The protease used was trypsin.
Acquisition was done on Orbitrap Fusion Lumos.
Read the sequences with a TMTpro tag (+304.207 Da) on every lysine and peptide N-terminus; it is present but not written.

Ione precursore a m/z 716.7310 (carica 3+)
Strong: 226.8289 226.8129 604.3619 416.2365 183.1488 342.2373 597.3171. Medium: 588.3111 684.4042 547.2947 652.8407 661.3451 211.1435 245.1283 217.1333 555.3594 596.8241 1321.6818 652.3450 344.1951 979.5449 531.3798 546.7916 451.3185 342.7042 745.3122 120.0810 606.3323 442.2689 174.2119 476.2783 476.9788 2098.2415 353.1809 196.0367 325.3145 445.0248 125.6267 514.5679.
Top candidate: HLEFFNTQPFVAAPIL (99%)
Modified residues: only the fixed ones | Molecular formula: C98[13C]7H155N21[15N]2O25 | Calculated mass: 2147.1740 Da | Bonds covered: 8 of 15 | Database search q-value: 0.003 | Neutral mass: 2147.171 Da | Specificity: one end was not made by the enzyme | Order not shown by the fragments: F5-N6, P9-A13, P14-L16
Matched peaks: imm(F) 120.0810; y3 342.2373; b3++ 342.7042; int PFV 344.1951; b4++ 416.2365; b1 442.2689; b6++ 546.7916; b2 555.3594; b7-H2O++ 588.3111; b7++ 597.3171; b8-H2O++ 652.3450; b8-NH3++ 652.8407; b8++ 661.3451; b3 684.4042; b8 1321.6818